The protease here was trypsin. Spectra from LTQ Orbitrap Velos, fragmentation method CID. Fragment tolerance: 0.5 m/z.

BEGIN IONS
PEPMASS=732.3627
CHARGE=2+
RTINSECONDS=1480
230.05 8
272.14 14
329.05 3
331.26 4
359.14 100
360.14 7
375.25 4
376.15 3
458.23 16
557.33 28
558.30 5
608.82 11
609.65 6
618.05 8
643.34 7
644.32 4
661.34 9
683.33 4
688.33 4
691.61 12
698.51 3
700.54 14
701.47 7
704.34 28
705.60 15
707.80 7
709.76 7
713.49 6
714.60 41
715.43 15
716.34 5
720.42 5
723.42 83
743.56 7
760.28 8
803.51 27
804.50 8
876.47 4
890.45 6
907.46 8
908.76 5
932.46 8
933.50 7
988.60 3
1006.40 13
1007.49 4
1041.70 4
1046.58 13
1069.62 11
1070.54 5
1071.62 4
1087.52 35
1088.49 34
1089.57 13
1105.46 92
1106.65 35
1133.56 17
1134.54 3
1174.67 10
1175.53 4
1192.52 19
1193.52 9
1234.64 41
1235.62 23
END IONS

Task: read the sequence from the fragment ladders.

Since the precursor at m/z 732.3627 has charge 2+, its neutral mass is 1462.711 Da.

y series, read from the C-terminus, beginning at water plus a proton (19.018):
y2 272.14: +253.12 = a gap that may be P + R (this step gives no order)
y3 359.14: +87.00 = S
y4 458.23: +99.09 = V
y5 557.33: +99.10 = V
y6 704.34: +147.01 = a mass that would fit F, or M(+15.99)
y7 803.51: +99.17 = V
y8 932.46: +128.95 = E
y9 1046.58: +114.12 = N
y10 1133.56: +86.98 = S
y11 1234.64: +101.08 = T
From the last y ion to the whole peptide (MH+): 229.08 = a gap that may be D + N, or K/Q + T (this step gives no order)

b fragments, read from the N-terminus, starting with one proton (1.007):
b2 230.05: +229.04 = a gap that may be D + N, or K/Q + T (this step gives no order)
b3 331.26: +101.21 = T
b? 661.34: +330.08 = a gap that may be C(+71.04) + R (this step gives no order)
b? 760.28: +98.94 = V
b? 907.46: +147.18 = a mass that would fit F, or M(+15.99)
b? 1006.40: +98.94 = V
b? 1105.46: +99.06 = V
b? 1192.52: +87.06 = S
MH+ less water exceeds the last b ion by 253.19, corresponding to a gap that may be P + R (this step gives no order)

That gives (229.04 Da)TSNEV(147.18 Da)VVS(253.12 Da); these steps do not settle the rest.

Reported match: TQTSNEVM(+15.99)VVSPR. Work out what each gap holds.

229.04 = TQ (calculated 229.106)
147.18 = M(+15.99) (calculated 147.035)
253.12 = PR (calculated 253.154)
Whole peptide: calculated 1462.709 Da, measured 1462.711.

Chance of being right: 0.99
Fragment ions: 230.05 b2, 272.14 y2, 331.26 b3, 359.14 y3, 360.14 y3 isotope, 458.23 y4, 557.33 y5, 558.30 y5 isotope, 608.82 y11-H2O^2+, 618.05 y11^2+, 643.34 b6-H2O, 661.34 b6, 704.34 y6, 723.42 parent-H2O^2+, 760.28 b7, 803.51 y7, 804.50 y7 isotope, 890.45 b8-NH3, 907.46 b8, 932.46 y8, 1006.40 b9, 1007.49 b9 isotope, 1046.58 y9, 1087.52 b10-H2O, 1105.46 b10, 1106.65 b10 isotope, 1133.56 y10, 1134.54 y10 isotope, 1192.52 b11, 1193.52 b11 isotope, 1234.64 y11, 1235.62 y11 isotope